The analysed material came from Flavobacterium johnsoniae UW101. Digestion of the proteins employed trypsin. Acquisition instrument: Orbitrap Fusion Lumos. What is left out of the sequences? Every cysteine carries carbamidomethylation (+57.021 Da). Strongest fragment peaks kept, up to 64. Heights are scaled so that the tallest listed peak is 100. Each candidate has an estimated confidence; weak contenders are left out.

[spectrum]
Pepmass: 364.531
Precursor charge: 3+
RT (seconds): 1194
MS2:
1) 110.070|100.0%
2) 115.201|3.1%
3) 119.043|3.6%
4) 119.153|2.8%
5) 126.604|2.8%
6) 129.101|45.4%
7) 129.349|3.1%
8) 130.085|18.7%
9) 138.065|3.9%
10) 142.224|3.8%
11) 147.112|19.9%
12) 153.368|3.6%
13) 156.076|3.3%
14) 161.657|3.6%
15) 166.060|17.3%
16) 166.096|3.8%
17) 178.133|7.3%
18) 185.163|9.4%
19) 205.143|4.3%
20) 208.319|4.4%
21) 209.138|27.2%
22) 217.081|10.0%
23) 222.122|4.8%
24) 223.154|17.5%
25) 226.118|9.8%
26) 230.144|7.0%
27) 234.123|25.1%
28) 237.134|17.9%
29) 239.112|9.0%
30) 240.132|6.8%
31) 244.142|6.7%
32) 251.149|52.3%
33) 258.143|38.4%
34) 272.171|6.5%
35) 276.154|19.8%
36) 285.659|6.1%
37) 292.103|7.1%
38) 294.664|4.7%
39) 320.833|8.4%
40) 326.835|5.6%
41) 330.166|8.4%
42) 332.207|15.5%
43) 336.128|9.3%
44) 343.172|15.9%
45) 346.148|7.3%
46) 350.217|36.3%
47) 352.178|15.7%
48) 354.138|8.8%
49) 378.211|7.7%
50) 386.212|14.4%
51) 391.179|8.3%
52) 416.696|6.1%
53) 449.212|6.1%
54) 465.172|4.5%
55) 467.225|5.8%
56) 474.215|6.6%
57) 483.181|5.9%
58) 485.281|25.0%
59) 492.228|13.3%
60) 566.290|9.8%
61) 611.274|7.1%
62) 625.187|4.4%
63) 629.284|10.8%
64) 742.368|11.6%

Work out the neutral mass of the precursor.
1090.571 Da, found by subtracting 1.00728 from the m/z and multiplying the difference by 3.

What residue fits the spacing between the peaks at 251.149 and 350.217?
The gap is 99.068, which matches valine (V), residue mass 99.068.

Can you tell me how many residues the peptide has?
The peptide is 9 residues long.

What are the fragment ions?
147.112 y1 +K | 276.154 y2 +E | 391.179 y3 +D | 492.228 y4 +T | 629.284 y5 +H | 742.368 y6 +L | 326.835 y8³⁺ +HV | 251.149 b2 +LH | 350.217 b3 +V | 129.101 y1-H2O | 130.085 y1-NH3 | 258.143 y2-H2O | 474.215 y4-H2O | 611.274 y5-H2O | 332.207 b3-H2O | 223.154 a2 | 209.138 internal HV-CO | 217.081 internal TD | 237.134 internal HV | 239.112 internal HT | 336.128 internal HTD-H2O | 354.138 internal HTD | 467.225 internal LHTD | 483.181 internal HTDE | 110.070 H immonium

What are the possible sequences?
1. LHVLHTDEK (confidence 0.99)